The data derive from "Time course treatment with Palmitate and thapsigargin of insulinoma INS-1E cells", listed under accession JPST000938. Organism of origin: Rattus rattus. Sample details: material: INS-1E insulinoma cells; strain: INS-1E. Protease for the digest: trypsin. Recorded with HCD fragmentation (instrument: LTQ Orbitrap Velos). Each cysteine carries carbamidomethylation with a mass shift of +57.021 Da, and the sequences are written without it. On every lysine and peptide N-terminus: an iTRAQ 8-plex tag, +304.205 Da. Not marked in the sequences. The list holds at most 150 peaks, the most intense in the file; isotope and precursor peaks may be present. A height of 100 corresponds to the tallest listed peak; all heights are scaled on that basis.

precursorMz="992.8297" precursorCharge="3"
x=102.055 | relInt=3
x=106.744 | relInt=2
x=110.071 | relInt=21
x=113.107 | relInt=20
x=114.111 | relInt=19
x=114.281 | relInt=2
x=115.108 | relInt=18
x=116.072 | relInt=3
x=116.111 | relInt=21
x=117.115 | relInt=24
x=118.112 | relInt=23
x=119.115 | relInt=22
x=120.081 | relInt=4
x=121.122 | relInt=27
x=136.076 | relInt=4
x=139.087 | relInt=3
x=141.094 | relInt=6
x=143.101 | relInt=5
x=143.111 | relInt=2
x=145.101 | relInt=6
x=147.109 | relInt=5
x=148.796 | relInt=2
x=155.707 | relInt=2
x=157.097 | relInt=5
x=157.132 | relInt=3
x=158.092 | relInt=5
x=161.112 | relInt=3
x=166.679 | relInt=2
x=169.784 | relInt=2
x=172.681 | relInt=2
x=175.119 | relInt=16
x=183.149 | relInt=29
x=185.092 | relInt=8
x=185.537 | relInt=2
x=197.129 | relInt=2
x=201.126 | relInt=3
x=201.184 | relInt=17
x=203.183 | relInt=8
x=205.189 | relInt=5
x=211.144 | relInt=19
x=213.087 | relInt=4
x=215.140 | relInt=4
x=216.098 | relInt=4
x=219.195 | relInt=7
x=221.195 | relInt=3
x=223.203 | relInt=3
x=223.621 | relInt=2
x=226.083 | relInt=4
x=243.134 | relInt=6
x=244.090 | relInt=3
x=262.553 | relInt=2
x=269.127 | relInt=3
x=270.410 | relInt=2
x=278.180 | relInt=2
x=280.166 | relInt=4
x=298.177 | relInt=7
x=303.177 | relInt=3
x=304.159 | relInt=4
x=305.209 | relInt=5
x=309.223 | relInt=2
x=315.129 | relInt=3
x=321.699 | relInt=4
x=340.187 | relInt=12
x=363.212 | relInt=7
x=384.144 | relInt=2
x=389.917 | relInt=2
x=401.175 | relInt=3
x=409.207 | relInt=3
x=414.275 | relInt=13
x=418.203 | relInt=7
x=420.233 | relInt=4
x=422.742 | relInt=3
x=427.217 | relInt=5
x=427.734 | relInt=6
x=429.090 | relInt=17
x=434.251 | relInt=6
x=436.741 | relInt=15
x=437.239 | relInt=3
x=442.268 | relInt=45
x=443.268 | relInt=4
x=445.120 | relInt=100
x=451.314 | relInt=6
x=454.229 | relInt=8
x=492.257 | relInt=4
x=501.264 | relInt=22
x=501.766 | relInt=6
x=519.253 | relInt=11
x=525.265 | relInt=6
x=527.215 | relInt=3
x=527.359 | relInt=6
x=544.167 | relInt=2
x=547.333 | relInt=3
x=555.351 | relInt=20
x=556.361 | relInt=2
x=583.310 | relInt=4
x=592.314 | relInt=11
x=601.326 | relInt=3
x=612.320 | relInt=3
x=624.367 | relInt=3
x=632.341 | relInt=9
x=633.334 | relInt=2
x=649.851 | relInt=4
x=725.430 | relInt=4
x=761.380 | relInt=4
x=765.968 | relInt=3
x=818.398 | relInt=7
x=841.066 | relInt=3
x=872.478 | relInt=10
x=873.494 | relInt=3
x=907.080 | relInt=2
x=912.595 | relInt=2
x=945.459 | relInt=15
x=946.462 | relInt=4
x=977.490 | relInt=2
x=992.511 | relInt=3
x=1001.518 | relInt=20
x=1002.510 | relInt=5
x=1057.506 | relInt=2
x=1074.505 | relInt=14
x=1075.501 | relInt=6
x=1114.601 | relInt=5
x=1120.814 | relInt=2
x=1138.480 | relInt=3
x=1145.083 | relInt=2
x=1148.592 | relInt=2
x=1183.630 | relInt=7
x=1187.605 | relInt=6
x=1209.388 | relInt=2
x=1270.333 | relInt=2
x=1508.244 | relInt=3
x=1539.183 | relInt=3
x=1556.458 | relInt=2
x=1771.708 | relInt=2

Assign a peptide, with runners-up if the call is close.
HISTEEISPLENAIETM[Oxidation]ELTNER [99%]

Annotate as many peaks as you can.
b1 = 442.27, reporter = 121.12, reporter = 117.12, reporter = 118.11, b6++ = 501.26, reporter = 119.12, immonium H = 110.07, reporter = 116.11, reporter = 113.11, b6 = 1001.52, b2 = 555.35, reporter = 114.11, reporter = 115.11, y1 = 175.12, y8-CH4SO = 945.46, b5++ = 436.74, y9-CH4SO = 1074.51, a1 = 414.28, PLE internal = 340.19, b8-H2O++ = 592.31, y4 = 519.25, b5 = 872.48, y5 = 632.34, PLEN internal = 454.23, y3 = 418.20, ISP internal = 298.18, b4-H2O++ = 363.21, b8-H2O = 1183.63, y9-CH4SO iso1 = 1075.50, a2 = 527.36, b5-H2O++ = 427.73, PLENA internal = 525.27, y10-CH4SO = 1187.61, b6++ iso1 = 501.77, b6 iso1 = 1002.51, y1-NH3 = 158.09, intact tag = 305.21, b7 = 1114.60, EISP internal = 427.22, b6-H2O++ = 492.26, b3++ = 321.70, b9++ = 649.85, b4-H2O = 725.43, y8-CH4SO iso1 = 946.46, b1 iso1 = 443.27, ISP-H2O internal = 280.17, y6 = 761.38, y2 = 304.16, immonium E = 102.06, y3-NH3 = 401.18, y9 = 1138.48, ENA internal = 315.13, b5++ iso1 = 437.24, b8++ = 601.33, b3-H2O = 624.37, b5 iso1 = 873.49, b2 iso1 = 556.36, y5 iso1 = 633.33, b2++ = 278.18

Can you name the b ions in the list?
b1, b2, b3, b5, b6, b7, b8 and b9.

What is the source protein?
Dedicator of cytokinesis 5 (Dock5, A0A8I5ZK89, Rattus norvegicus), residues 1506 to 1528.

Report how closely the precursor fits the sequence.
A theoretical m/z of 992.8306 puts the error at -0.9 ppm.